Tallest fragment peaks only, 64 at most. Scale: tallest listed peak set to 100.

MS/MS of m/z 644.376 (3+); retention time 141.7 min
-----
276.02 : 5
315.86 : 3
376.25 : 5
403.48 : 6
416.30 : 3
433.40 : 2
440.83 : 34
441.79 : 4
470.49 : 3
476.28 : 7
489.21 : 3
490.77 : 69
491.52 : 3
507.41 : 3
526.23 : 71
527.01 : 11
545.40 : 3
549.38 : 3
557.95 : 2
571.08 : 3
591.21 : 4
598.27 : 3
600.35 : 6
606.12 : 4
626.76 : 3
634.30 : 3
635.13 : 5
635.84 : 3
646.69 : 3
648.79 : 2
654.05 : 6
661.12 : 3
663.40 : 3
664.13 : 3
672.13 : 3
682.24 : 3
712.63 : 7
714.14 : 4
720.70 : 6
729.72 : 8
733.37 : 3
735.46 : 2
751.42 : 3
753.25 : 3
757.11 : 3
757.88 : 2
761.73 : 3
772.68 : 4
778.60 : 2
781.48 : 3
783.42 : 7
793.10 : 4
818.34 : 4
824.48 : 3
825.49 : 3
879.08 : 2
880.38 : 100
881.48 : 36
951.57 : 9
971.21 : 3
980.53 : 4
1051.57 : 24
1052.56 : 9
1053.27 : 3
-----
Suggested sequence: (+229.16)-LPELAAGVAPEPPLATR 99%
Modified residues: a TMT 6/10/11-plex tag on the N-terminus
Molecular formula: C85[13C]4H148N21[15N]O25
Intensity explained: 61%
Cleavages seen: 5 of 16
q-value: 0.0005
Residues the ladder does not order: L1-A6, G7-V8, E11-A15, T16-R17
Matched peaks:
-----
276.02 : 5 y2
315.86 : 3 ?
376.25 : 5 ?
403.48 : 6 ?
416.30 : 3 ?
433.40 : 2 ?
440.83 : 34 y8^2
441.79 : 4 ?
470.49 : 3 ?
476.28 : 7 y9^2
489.21 : 3 ?
490.77 : 69 b8^2
491.52 : 3 ?
507.41 : 3 ?
526.23 : 71 b9^2 or y10^2
527.01 : 11 ?
545.40 : 3 ?
549.38 : 3 ?
557.95 : 2 ?
571.08 : 3 ?
591.21 : 4 ?
598.27 : 3 ?
600.35 : 6 ?
606.12 : 4 ?
626.76 : 3 ?
634.30 : 3 ?
635.13 : 5 ?
635.84 : 3 ?
646.69 : 3 ?
648.79 : 2 ?
654.05 : 6 ?
661.12 : 3 ?
663.40 : 3 ?
664.13 : 3 ?
672.13 : 3 ?
682.24 : 3 ?
712.63 : 7 ?
714.14 : 4 ?
720.70 : 6 ?
729.72 : 8 ?
733.37 : 3 ?
735.46 : 2 ?
751.42 : 3 ?
753.25 : 3 ?
757.11 : 3 ?
757.88 : 2 ?
761.73 : 3 ?
772.68 : 4 ?
778.60 : 2 ?
781.48 : 3 ?
783.42 : 7 y7
793.10 : 4 ?
818.34 : 4 ?
824.48 : 3 b6
825.49 : 3 ?
879.08 : 2 ?
880.38 : 100 y8
881.48 : 36 ?
951.57 : 9 y9
971.21 : 3 ?
980.53 : 4 b8
1051.57 : 24 b9
1052.56 : 9 b9 iso1
1053.27 : 3 ?
-----

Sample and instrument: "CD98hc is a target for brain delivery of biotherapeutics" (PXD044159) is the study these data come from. Derived from Homo sapiens. The digesting enzyme was trypsin. How were the spectra acquired? On Orbitrap Fusion, using CID. Fragment masses are of low resolution, good to about 0.5 m/z.